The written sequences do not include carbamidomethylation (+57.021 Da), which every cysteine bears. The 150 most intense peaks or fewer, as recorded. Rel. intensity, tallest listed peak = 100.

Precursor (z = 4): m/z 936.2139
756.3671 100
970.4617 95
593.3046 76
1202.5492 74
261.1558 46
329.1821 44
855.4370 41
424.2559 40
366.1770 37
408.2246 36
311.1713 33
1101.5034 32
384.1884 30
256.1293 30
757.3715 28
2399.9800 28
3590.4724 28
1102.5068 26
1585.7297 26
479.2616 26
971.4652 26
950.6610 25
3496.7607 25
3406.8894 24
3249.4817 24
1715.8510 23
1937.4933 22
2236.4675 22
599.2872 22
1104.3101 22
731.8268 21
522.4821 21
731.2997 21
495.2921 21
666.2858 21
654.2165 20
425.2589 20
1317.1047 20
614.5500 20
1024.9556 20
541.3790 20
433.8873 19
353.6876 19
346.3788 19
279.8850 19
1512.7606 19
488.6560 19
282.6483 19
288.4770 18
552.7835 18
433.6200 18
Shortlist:
1) GVATLADYTAINAAIGHMISSVPASQTMDVYNAFNK	very likely
Modifications: none | Chemical formula: C164H257N43O53S2 | Mass error: +2.3 ppm | Share of listed intensity explained: 56% | Bonds covered: 11 of 35 | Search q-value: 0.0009 | Residues whose order the peaks leave open: G1-T4, L5-V22, P23-Q26, N35-K36
Annotated peaks:
| m/z | ion |
|---|---|
| 261.1558 | y2 |
| 408.2246 | y3 |
| 479.2616 | y4 |
| 593.3046 | y5 |
| 756.3671 | y6 |
| 855.4370 | y7 |
| 970.4617 | y8 |
| 1101.5034 | y9 |
| 1202.5492 | y10 |
| 1585.7297 | y14 |
| 329.1821 | b4 |
| 311.1713 | b4-H2O |
| 424.2559 | b5-H2O |
| 495.2921 | b6-H2O |
| 256.1293 | internal-PAS |
| 384.1884 | internal-PASQ |
| 425.2589 | b5-H2O iso1 |
| 757.3715 | y6 iso1 |
| 971.4652 | y8 iso1 |
| 1102.5068 | y9 iso1 |

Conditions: Digestion enzyme: trypsin. Acquired on Q Exactive.